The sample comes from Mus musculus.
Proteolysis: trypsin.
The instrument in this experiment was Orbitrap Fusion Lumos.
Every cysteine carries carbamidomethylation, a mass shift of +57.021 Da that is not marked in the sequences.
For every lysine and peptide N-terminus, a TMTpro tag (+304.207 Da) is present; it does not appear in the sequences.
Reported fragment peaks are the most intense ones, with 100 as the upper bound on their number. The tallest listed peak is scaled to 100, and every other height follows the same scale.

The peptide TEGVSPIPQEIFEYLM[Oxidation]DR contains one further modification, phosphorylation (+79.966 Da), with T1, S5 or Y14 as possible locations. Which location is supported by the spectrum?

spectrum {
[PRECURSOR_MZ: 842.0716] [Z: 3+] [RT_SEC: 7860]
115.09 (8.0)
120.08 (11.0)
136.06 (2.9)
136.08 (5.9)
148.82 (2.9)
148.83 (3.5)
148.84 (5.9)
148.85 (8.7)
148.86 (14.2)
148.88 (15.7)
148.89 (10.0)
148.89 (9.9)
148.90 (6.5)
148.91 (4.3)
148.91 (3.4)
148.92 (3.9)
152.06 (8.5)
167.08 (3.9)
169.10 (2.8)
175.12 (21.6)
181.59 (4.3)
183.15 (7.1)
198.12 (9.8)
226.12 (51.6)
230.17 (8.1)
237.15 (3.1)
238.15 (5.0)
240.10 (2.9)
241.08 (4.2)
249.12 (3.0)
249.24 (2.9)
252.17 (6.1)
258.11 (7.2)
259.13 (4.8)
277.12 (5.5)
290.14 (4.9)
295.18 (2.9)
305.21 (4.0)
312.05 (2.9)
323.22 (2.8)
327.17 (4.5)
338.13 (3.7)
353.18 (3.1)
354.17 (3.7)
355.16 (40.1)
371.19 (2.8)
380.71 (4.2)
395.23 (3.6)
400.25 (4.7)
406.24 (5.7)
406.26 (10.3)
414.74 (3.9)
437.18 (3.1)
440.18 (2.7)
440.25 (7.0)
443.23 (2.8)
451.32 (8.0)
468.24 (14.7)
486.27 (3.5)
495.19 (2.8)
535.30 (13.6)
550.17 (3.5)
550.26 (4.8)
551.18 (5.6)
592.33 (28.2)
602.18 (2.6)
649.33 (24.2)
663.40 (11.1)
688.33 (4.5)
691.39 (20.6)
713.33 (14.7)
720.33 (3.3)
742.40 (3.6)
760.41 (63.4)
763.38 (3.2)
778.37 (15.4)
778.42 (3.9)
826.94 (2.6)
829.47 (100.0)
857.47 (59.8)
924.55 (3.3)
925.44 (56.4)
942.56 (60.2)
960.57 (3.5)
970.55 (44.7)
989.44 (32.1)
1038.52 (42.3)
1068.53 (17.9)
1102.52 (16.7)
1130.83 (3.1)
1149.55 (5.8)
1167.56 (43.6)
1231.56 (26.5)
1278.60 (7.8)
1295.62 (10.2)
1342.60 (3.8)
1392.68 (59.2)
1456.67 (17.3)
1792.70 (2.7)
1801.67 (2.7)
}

The site is S5, and the peptide is written TEGVS[Phospho]PIPQEIFEYLM[Oxidation]DR. A fit to b2 at 535.30, b3 at 592.33 and b4 at 691.39 is obtained with S5 and not with T1. The evidence from y7 at 989.44, b7 at 1068.53 and y9 at 1231.56 fits S5 and not Y14.

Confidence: 99%
Ion assignments: [(760.41, "b5-98"), (857.47, "b6-98"), (1392.68, "y11-64"), (925.44, "y7-64"), (970.55, "b7-98"), (1167.56, "y9-64"), (1038.52, "y8-64"), (355.16, "PQE internal"), (989.44, "y7"), (592.33, "b3"), (1231.56, "y9"), (649.33, "y5-64"), (175.12, "y1"), (691.39, "b4"), (1068.53, "b7"), (1456.67, "y11"), (1102.52, "y8"), (778.37, "y6-64"), (713.33, "y5"), (468.24, "IPQE internal"), (535.30, "b2"), (663.40, "a4"), (120.08, "F immonium"), (406.26, "b1"), (1295.62, "y10-64"), (136.08, "Y immonium"), (290.14, "y2"), (550.26, "y4"), (305.21, "cleaved tag"), (1342.60, "y10-17"), (486.27, "y4-64"), (720.33, "y11-17^2"), (437.18, "y3"), (353.18, "QEI-18 internal"), (371.19, "QEI internal"), (440.18, "FEY internal")]